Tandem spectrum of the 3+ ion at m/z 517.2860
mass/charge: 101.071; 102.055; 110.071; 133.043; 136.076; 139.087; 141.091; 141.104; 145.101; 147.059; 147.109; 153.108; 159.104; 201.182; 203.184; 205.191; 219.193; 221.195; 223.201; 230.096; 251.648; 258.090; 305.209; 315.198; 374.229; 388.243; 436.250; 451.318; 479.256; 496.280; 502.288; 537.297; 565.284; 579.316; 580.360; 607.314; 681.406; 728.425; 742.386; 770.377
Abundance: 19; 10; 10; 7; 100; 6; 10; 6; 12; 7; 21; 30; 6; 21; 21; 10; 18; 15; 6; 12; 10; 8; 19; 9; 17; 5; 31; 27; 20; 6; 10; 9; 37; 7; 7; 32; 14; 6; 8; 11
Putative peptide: [+304.2054]-C[+71.0371]QYVTEK[+304.2054]
Posterior probability: 90%
PTMs: an iTRAQ 8-plex tag on the N-terminus, propionamide on C1 and an iTRAQ 8-plex tag on K7
Explained intensity: 43%
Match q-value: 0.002
Neutral mass: 1548.836 Da
Order not shown by the fragments: none
Matched peaks: 136.08 immonium Y | 607.31 b2 | 451.32 y1 | 479.26 b1 | 305.21 whole tag | 101.07 immonium Q | 681.41 y3 | 770.38 b3 | 102.06 immonium E | 742.39 a3 | 579.32 a2 | 580.36 y2

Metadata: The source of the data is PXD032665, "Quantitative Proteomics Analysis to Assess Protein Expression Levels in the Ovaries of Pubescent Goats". The sample under study is from Capra hircus. The study compares ovarian protein abundance between prepubertal and pubertal goats of an indigenous breed to find proteins linked to puberty onset. Left ovaries from three prepubertal and three pubertal goats were labelled with iTRAQ, pooled and analysed together by LC-MS/MS. The digesting enzyme was trypsin. The spectra were recorded on Q Exactive HF.